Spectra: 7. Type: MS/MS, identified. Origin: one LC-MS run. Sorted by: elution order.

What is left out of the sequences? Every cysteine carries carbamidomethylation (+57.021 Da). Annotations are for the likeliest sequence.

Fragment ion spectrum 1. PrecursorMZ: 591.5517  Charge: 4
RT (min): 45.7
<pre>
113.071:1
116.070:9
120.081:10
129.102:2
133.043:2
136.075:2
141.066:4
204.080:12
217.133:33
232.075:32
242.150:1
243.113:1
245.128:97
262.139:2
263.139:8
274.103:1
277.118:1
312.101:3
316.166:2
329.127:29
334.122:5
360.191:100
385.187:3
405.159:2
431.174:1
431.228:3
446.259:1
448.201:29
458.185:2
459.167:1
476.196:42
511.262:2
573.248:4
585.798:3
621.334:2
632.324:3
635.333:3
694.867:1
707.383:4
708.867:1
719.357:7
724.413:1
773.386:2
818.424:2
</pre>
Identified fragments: 120.081: Imm-F; 129.102: y1-18; 136.075: Imm-Y; 262.139: y2; 446.259: y4; 511.262: b4; 585.798: b10^2; 632.324: y6; 635.333: b11^2; 707.383: b6; 708.867: b12^2; 719.357: y7; 773.386: b13^2; 818.424: y8
Interpretation: RPQEPVKYGDVFEVSGELADK, probability 0.90
Mods: none | Precursor mass error: -1.2 ppm | Intensity explained: 9% | Observed mass: 2362.178 Da | Residues whose order the peaks leave open: R1-E4, P5-V6, K7-D10, G16-E17, L18-A19, D20-K21

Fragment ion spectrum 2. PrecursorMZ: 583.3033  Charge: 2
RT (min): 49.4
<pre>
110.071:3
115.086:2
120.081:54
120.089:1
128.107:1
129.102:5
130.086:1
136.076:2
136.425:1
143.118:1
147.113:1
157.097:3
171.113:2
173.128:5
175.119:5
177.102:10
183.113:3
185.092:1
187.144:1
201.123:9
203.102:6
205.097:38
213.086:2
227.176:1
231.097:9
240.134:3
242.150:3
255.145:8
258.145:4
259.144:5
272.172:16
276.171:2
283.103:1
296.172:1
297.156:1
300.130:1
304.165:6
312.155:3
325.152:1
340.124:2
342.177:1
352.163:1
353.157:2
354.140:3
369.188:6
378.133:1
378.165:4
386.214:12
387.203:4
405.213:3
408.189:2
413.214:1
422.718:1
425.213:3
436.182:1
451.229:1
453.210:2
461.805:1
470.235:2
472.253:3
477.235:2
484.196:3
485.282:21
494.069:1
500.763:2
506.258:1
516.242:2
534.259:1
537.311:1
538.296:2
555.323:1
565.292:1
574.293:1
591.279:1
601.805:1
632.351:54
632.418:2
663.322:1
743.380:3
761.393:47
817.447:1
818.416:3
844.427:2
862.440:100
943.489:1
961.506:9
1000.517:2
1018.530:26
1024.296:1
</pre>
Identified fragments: 120.081: Imm-F; 129.102: internal-GV-28; 157.097: internal-GV; 173.128: internal-VT-28; 175.119: y1; 177.102: a2; 183.113: internal-VT-18; 201.123: internal-VT; 203.102: internal-TE-28; 205.097: b2; 213.086: internal-TE-18; 231.097: internal-TE; 240.134: internal-GVT-18; 255.145: y2-17; 258.145: internal-GVT; 272.172: y2; 276.171: a3; 304.165: b3; 369.188: y3-17; 378.165: internal-TEF; 386.214: y3; 387.203: b4-18; 405.213: b4; 422.718: y7-18^2; 472.253: y8-18^2; 477.235: internal-VTEF; 485.282: y4; 500.763: y9-18^2; 506.258: a5; 516.242: b5-18; 534.259: b5; 574.293: p-18^2; 632.351: y5; 743.380: y6-18; 761.393: y6; 844.427: y7-18; 862.440: y7; 961.506: y8; 1000.517: y9-18; 1018.530: y9
Interpretation: FGVTEFVNPR, probability 0.99
Mods: none | Precursor mass error: -0.6 ppm | Intensity explained: 86% | Species: Brassica napus | Observed mass: 1164.592 Da | Residues whose order the peaks leave open: none

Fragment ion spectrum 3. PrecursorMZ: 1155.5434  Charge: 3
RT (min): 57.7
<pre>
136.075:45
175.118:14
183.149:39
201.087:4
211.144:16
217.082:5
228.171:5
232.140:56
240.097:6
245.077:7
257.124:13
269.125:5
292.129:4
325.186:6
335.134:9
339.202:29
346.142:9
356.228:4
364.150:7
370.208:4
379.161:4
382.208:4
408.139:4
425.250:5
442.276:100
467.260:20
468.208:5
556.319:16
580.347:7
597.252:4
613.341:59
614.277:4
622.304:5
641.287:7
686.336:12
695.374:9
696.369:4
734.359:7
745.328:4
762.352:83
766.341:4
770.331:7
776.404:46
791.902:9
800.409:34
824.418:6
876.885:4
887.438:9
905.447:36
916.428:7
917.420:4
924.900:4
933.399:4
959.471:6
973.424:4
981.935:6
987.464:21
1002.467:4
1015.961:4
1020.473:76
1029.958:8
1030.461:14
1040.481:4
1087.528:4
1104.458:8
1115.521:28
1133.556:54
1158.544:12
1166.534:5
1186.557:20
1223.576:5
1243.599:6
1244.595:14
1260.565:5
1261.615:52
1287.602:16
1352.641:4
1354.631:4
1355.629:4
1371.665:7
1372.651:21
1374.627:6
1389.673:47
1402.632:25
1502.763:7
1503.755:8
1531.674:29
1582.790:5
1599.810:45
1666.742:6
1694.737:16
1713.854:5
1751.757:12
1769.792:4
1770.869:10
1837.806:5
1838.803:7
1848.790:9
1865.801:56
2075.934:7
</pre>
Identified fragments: 136.075: Imm-Y; 175.118: y1; 183.149: internal-PI-28; 201.087: b2; 211.144: internal-PI; 217.082: internal-TD; 232.140: y2; 245.077: internal-DE; 257.124: internal-QQ; 269.125: internal-GNP; 292.129: internal-YQ; 325.186: internal-NPI; 335.134: internal-YGN; 339.202: internal-PIQ; 346.142: b3-18; 364.150: b3; 370.208: internal-IQQ; 379.161: internal-SYQ; 382.208: internal-GNPI; 408.139: internal-DEY; 425.250: y4-17; 442.276: y4; 467.260: internal-PIQQ; 556.319: y5; 580.347: internal-PIQQL; 613.341: y6; 622.304: y11-18^2; 686.336: y12-18^2; 695.374: internal-PIQQLD; 734.359: a6; 745.328: b6-17; 762.352: b6; 766.341: b14^2; 776.404: y7; 791.902: y14-17^2; 800.409: y14^2; 887.438: y8-18; 905.447: y8; 916.428: b8; 933.399: b17^2; 959.471: a9; 973.424: b18-17^2; 981.935: b18^2; 987.464: b9; 1002.467: y9-18; 1020.473: y9; 1029.958: b19-17^2; 1030.461: b19-17^2 iso1; 1087.528: a10; 1115.521: b10; 1133.556: y10; 1166.534: b21^2; 1186.557: b11; 1243.599: y11-18; 1244.595: y11-17; 1261.615: y11; 1287.602: b12; 1371.665: y12-18; 1372.651: y12-17; 1389.673: y12; 1402.632: b13; 1502.763: y13; 1503.755: y13 iso1; 1531.674: b14; 1582.790: y14-17; 1599.810: y14; 1666.742: a15; 1694.737: b15; 1713.854: y15; 1751.757: b16; 1770.869: y16; 1837.806: a17; 1838.803: a17 iso1; 1848.790: b17-17; 1865.801: b17; 2075.934: b19
Interpretation: (+42.01)-ASYQNRPGAQATDEYGNPIQQLDEYGNPIGR, probability 0.99
Mods: acetylation on the N-terminus | Precursor mass error: +1.6 ppm | Intensity explained: 92% | Observed mass: 3463.608 Da | Residues whose order the peaks leave open: A1-S2, Q4-R6, P7-G8, P28-I29

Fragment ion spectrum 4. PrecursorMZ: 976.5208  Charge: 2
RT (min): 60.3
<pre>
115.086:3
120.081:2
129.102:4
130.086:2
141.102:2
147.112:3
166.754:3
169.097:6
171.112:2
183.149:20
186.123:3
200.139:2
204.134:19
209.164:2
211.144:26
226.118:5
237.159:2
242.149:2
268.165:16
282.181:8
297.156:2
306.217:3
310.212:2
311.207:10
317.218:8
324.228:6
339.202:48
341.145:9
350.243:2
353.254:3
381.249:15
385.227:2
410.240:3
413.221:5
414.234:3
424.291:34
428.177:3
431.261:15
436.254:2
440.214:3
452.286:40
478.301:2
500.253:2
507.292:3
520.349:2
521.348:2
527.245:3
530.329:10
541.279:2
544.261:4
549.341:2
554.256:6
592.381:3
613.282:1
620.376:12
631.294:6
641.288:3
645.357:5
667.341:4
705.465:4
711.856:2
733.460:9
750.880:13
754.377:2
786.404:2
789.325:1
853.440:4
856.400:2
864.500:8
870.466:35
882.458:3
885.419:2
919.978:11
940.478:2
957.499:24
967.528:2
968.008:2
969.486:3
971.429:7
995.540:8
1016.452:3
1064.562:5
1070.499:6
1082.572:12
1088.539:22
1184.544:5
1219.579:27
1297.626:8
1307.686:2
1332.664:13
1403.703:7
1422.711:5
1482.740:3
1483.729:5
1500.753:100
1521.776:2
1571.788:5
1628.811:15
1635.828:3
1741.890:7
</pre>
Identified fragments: 129.102: y1-18; 130.086: y1-17; 141.102: internal-AP-28; 147.112: y1; 169.097: internal-AP; 171.112: internal-LG; 183.149: a2; 186.123: y2-18; 204.134: y2; 211.144: b2; 226.118: internal-PQ; 242.149: internal-LGA; 268.165: internal-PLG; 282.181: internal-PAL; 297.156: internal-GAPA; 306.217: b3-18; 317.218: y3; 324.228: b3; 339.202: internal-PLGA; 341.145: internal-PQD; 353.254: a4; 381.249: b4; 413.221: internal-PALM; 414.234: y4-17; 424.291: a5; 428.177: internal-SPQD; 431.261: y4; 436.254: internal-PLGAP; 440.214: internal-PQDV; 452.286: b5; 507.292: internal-PLGAPA; 530.329: y5; 544.261: internal-PALMM; 549.341: b6; 554.256: internal-PQDVN; 592.381: a7; 620.376: b7; 631.294: internal-PALMMS; 645.357: y6; 667.341: internal-PQDVNI; 705.465: a8; 733.460: b8; 750.880: y14^2; 786.404: y15^2; 853.440: y8-17; 864.500: b9; 870.466: y8; 919.978: y18^2; 940.478: y9-17; 957.499: y9; 968.008: p-17^2; 995.540: b10; 1064.562: b11-18; 1082.572: b11; 1088.539: y10; 1219.579: y11; 1307.686: b13; 1332.664: y12; 1403.703: y13; 1422.711: b14; 1482.740: y14-18; 1483.729: y14-17; 1500.753: y14; 1521.776: b15; 1571.788: y15; 1628.811: y16; 1635.828: b16; 1741.890: y17
Interpretation: LPLGAPALMMSPQDVNIGK, probability 0.99
Mods: none | Precursor mass error: -0.0 ppm | Intensity explained: 89% | Species: Brassica napus | Observed mass: 1951.027 Da | Residues whose order the peaks leave open: P12-Q13

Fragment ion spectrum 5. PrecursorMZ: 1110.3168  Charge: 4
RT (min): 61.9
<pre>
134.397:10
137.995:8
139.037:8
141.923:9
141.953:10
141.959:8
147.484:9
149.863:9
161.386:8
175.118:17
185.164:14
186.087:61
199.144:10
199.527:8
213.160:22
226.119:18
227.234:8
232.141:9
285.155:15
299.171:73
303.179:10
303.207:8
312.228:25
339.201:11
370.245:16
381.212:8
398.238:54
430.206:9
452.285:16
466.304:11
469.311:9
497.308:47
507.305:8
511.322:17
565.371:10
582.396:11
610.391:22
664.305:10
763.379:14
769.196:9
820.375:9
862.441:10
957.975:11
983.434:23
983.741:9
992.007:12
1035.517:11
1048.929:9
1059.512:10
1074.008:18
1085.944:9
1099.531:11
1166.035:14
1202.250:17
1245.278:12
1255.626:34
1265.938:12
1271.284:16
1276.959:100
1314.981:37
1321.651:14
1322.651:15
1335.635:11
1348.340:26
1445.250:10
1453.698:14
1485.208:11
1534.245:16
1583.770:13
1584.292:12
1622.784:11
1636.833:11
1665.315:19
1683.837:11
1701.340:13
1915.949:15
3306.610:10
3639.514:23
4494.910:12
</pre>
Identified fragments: 175.118: y1; 186.087: b2; 232.141: y2; 299.171: b3; 303.179: y3; 312.228: internal-LVV; 339.201: internal-IPQ; 370.245: a4; 381.212: b4-17; 398.238: b4; 430.206: internal-PQGF; 469.311: a5; 497.308: b5; 582.396: a6; 610.391: b6; 664.305: internal-PQGFAY; 992.007: y18^2; 1035.517: y10; 1276.959: y34^3; 1321.651: y13; 1322.651: y13 iso1; 1683.837: y16
Interpretation: GQLVVIPQGFAYVVQSHQNNFEWISFKTNANAM(+15.99)VSTLAGR, probability 0.90
Mods: oxidation on M33 | Precursor mass error: +1.2 ppm | Intensity explained: 42% | Observed mass: 4437.238 Da | Residues whose order the peaks leave open: G1-Q2, P7-E22, W23-I24, S25-K27, T28-A30, N31-L37

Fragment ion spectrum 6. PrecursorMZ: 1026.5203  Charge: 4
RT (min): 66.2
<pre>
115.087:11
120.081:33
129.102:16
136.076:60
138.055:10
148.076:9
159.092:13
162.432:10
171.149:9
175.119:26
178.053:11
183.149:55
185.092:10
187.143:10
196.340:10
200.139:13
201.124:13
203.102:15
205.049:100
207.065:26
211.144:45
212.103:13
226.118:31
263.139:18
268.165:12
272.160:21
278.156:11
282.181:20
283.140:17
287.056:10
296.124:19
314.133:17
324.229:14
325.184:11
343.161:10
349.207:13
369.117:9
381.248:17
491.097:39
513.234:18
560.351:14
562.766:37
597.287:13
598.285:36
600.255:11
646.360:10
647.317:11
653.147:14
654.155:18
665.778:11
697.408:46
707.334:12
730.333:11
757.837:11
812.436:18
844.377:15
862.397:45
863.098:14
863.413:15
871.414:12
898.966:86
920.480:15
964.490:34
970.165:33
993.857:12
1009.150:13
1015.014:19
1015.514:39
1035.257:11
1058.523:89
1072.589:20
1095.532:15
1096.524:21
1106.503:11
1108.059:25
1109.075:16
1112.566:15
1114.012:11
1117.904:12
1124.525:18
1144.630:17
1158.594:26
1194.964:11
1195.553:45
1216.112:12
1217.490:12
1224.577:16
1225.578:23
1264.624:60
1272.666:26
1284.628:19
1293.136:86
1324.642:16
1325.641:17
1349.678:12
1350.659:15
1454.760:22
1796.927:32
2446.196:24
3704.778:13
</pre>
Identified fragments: 120.081: Imm-F; 136.076: Imm-Y; 175.119: y1; 183.149: internal-PL-28; 201.124: internal-TV; 211.144: internal-PL; 212.103: b2; 263.139: internal-YV; 268.165: internal-VAP; 282.181: internal-APL; 283.140: b3; 296.124: internal-PDT-18; 314.133: internal-PDT; 324.229: internal-PLI; 349.207: y6^2; 381.248: internal-VAPL; 560.351: y5; 697.408: y6; 812.436: y7; 844.377: b8-18; 862.397: b8; 898.966: y16^2; 964.490: y17^2; 970.165: y27^3; 993.857: y28^3; 1015.014: y18^2; 1015.514: y18^2 iso1; 1058.523: y19^2; 1072.589: y9; 1096.524: a10; 1106.503: b10-18; 1108.059: y20^2; 1124.525: b10; 1158.594: y21^2; 1195.553: b11; 1216.112: y22^2; 1264.624: y23^2; 1272.666: y11; 1284.628: y24-17^2; 1293.136: y24^2; 1349.678: y25^2; 1454.760: y27^2; 1796.927: y16
Interpretation: NPAYSDTLYVAPLIGPDTVSTMPDQALEAFIDHGTVKR, probability 0.99
Mods: none | Precursor mass error: +4.0 ppm | Intensity explained: 58% | Observed mass: 4102.052 Da | Residues whose order the peaks leave open: N1-P2, Y4-L8, Y9-V10, P12-L13, P23-L27, E28-A29, F30-I31, G34-K37

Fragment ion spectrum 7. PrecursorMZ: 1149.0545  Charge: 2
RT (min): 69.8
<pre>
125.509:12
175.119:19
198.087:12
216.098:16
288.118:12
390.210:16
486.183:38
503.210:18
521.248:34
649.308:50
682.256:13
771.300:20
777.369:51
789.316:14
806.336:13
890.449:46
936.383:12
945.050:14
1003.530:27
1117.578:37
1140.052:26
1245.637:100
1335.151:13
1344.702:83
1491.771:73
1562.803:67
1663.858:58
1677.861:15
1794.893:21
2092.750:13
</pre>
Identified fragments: 175.119: y1; 198.087: b2-18; 216.098: b2; 288.118: internal-TAD; 390.210: y3; 486.183: b5-17; 503.210: b5; 521.248: y4; 649.308: y5; 777.369: y6; 806.336: b8; 890.449: y7; 936.383: b9-17; 1003.530: y8; 1117.578: y9; 1140.052: p-18^2; 1245.637: y10; 1344.702: y11; 1491.771: y12; 1562.803: y13; 1663.858: y14; 1794.893: y15
Interpretation: QSTADMTAFVQNLLQQMQSR, probability 0.99
Mods: none | Precursor mass error: +0.2 ppm | Intensity explained: 88% | Observed mass: 2296.094 Da | Residues whose order the peaks leave open: Q1-S2, T3-D5, Q18-S19

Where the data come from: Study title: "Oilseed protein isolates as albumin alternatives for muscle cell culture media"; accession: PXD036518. Conditions of this sample: organism: Brassica napus; material: rapeseed protein isolate; extract: alkaline extraction, acid precipitation, soluble at pH 7.2, ultrafiltration 3 kDa. The proteins underwent trypsin digestion. The mass spectrometer used was Orbitrap Exploris 480, with HCD as the fragmentation method.